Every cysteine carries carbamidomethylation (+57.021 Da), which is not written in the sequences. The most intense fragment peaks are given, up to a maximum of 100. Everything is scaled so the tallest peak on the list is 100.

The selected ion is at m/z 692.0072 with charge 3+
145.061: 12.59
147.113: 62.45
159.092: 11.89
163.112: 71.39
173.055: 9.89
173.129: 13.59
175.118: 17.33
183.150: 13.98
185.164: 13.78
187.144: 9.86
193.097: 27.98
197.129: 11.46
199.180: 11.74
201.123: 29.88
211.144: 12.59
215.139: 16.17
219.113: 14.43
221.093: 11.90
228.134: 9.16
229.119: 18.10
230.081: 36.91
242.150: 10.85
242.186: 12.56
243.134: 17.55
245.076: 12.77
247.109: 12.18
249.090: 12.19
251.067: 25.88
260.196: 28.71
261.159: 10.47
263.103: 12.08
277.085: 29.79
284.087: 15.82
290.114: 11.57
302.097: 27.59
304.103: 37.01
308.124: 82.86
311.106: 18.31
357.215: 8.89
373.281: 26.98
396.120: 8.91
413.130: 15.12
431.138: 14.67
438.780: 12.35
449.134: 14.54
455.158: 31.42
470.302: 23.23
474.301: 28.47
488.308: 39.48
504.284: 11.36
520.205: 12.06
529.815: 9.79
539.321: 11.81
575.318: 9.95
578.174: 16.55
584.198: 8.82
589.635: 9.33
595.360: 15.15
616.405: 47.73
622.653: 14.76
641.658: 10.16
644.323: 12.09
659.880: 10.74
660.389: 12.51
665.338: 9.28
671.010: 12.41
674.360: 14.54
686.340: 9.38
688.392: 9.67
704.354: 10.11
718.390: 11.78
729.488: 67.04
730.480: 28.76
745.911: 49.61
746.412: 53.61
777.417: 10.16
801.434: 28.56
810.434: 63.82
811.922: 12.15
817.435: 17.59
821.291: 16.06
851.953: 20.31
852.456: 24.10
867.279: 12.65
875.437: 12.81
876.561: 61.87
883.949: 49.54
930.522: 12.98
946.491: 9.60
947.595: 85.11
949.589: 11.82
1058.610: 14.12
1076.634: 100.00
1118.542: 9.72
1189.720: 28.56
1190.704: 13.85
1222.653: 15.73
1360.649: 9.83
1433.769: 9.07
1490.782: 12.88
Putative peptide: SGYM[+15.9949]EGDEIEAFLKDLLK
Est. probability: 0.99
Close rivals: none in contention
Modifications: oxidation on M4 | Elemental formula: C92H144N20O32S | Calculated monoisotopic mass: 2072.9976 Da | Precursor error: +1.0 ppm | Matched intensity: 70% | Bond coverage: 16 of 17 | Protein: EF-hand domain-containing protein (PMEA_00029215, A0AAU9W284) | Position in protein: 894-911 | Neutral mass: 2073.000 Da
Assigned peaks: 145.061 [b2+] | 147.113 [y1+] | 173.055 [int(GD)] | 187.144 [y3++] | 193.097 [int(GY-CO)] | 201.123 [int(DL-CO)] | 215.139 [int(EI-CO)] | 219.113 [int(AF)] | 221.093 [int(GY)] | 229.119 [int(DL)] | 242.186 [y2-H2O+] | 243.134 [int(EI)] | 245.076 [int(DE)] | 249.090 [int(M[+15.9949]E-CO)] | 260.196 [y2+] | 261.159 [int(FL)] | 277.085 [int(M[+15.9949]E)] | 284.087 [int(EGD-H2O)] | 290.114 [b3-H2O+] | 302.097 [int(EGD)] | 308.124 [b3+] | 311.106 [int(YM[+15.9949])] | 357.215 [int(LKD)] | 373.281 [y3+] | 431.138 [int(EGDE)] | 438.780 [y7++] | 449.134 [int(M[+15.9949]EGD)] | 455.158 [b4+] | 470.302 [y4-H2O+] | 474.301 [y8++] | 488.308 [y4+] | 504.284 [int(FLKD)] | 520.205 [b5-CH4SO+] | 529.815 [y9-H2O++] | 584.198 [b5+] | 589.635 [y15+++] | 595.360 [y10++] | 616.405 [y5+] | 659.880 [y11++] | 686.340 [parent-NH3+++] | 729.488 [y6+] | 745.911 [y13++] | 746.412 [y13++ isotope] | 801.434 [y14-H2O++] | 810.434 [y14++] | 821.291 [b8-CH4SO+] | 851.953 [y15-CH4SO++] | 852.456 [y15-CH4SO++ isotope] | 867.279 [b8-H2O+] | 875.437 [y15-NH3++] | 876.561 [y7+] | 883.949 [y15++] | 947.595 [y8+] | 1058.610 [y9-H2O+] | 1076.634 [y9+] | 1189.720 [y10+] | 1433.769 [y12+]

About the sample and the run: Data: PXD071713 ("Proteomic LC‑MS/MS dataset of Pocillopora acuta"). The specimen is from Pocillopora acuta. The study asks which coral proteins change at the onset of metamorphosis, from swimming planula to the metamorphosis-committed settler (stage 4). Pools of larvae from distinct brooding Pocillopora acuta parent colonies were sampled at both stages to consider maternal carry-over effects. Sample details: material: whole larvae (pool of 10); time: stage 4 settler. The digest was prepared with trypsin. Instrument: Q Exactive HF, HCD.